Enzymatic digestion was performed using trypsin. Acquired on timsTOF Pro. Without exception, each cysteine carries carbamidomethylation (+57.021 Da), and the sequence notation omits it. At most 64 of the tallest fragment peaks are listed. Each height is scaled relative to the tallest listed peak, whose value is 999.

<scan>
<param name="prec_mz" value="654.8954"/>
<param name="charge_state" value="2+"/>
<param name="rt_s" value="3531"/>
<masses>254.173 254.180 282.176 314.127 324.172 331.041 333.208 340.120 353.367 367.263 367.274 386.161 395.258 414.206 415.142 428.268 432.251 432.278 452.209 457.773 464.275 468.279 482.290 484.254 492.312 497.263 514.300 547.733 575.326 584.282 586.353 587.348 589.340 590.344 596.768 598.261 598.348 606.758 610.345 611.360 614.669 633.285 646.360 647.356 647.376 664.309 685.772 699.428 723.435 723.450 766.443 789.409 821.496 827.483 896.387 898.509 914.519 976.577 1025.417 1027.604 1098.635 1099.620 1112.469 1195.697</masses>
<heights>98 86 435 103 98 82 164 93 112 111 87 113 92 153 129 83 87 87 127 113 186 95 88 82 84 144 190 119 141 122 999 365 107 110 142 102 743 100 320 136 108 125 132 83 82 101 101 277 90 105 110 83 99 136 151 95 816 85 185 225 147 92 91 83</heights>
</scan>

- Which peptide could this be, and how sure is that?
  LPAISQIPGVSVK
How sure: 99%

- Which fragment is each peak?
  y6 (586.353); y9 (914.519); y12(2+) (598.348); b3 (282.176); b6 (610.345); y7 (699.428); y10 (1027.604); y10(2+) (514.300); b5-H2O (464.275); y3 (333.208); y11 (1098.635); int(PAISQ) (497.263); y8 (827.483); y9(2+) (457.773); a4 (367.263); y12-H2O(2+) (589.340); b4 (395.258); b7 (723.435); b5 (482.290); y4 (432.278); a3 (254.180); b10 (976.577); y12 (1195.697)

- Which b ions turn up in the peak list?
  b3, b4, b5, b6, b7 and b10.